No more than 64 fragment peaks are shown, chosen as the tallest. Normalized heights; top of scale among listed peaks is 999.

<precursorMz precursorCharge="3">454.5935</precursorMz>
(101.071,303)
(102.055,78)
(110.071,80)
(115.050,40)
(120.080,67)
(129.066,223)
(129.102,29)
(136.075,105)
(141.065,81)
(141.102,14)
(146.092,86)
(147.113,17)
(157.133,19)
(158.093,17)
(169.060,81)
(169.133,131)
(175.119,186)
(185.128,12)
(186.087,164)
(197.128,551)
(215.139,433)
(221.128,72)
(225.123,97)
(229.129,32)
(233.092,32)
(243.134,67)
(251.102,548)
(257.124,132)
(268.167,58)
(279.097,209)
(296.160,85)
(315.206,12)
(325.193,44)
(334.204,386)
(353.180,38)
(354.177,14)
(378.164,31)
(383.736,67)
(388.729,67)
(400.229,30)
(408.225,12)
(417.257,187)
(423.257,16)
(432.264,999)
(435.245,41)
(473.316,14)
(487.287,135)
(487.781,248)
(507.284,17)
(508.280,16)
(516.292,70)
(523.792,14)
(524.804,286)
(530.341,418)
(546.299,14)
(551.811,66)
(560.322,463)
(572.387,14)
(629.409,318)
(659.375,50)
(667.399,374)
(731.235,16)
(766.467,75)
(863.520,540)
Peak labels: 432.26: y6^2, 197.13: int PV, 863.52: y6, 560.32: y9^2, 215.14: a2, 530.34: y3, 334.20: y4^2, 667.40: y4, 101.07: Imm-Q, 524.80: y8^2, 487.78: y7-17^2, 129.07: int AG, 417.26: y2, 175.12: y1, 186.09: int GQ, 257.12: int AGQ, 169.13: int PV-28, 225.12: b2-18, 296.16: b3-18, 110.07: Imm-H, 102.06: a1, 766.47: y5, 516.29: y8-17^2, 383.74: y5^2, 243.13: b2, 551.81: y9-17^2, 353.18: b4-18, 400.23: y2-17, 157.13: int LA-28, 158.09: y1-17, 354.18: int AGQP, 185.13: int LA
Likeliest peptide: ELAGQPVHLK[+114.0429]R (prob. 99%)
Formula: C59H100N20O17 | Share of listed intensity explained: 75% | Cleavages seen: 8 of 10 | Taxon: Mus musculus | Order not fixed by the main ion series: E1-L2, G4-Q5

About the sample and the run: The sample under study is from Mus musculus. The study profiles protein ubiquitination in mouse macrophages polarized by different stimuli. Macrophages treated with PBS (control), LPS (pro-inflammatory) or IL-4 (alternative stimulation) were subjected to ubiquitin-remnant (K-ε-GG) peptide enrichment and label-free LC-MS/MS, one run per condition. Sample conditions: material: macrophages; treatment: interleukin-4; extract: K-ε-GG ubiquitin remnant peptide enrichment. The digesting enzyme was trypsin. Recorded with HCD fragmentation (instrument: Q Exactive).